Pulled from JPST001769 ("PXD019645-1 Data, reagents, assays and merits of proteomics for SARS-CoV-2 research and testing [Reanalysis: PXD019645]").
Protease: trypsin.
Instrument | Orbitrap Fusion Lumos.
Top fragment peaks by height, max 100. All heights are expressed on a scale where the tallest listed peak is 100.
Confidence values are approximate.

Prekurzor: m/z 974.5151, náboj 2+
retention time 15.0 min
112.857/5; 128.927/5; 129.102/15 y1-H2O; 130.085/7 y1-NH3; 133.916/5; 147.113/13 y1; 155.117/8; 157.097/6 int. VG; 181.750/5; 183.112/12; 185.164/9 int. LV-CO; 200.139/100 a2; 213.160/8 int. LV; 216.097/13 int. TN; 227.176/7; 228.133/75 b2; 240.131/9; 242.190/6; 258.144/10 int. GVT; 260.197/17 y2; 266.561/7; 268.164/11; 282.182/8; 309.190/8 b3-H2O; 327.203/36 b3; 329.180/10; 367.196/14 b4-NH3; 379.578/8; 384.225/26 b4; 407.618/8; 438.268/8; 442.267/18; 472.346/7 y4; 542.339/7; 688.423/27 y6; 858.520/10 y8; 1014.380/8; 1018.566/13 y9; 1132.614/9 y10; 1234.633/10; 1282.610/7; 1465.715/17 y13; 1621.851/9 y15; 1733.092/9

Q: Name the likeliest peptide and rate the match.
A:
* NLVGVTMTNC[+57.0215]GITDLVLK | 99%

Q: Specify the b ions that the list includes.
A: b2, b3 and b4.

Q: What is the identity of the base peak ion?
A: Ion a2 is the peak at m/z 200.139: the first 2 residues (NL), charge 1+, minus CO.

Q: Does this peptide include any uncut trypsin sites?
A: Zero missed sites.

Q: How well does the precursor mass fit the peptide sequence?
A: Calculation gives m/z 974.5157, hence an error of -0.7 ppm.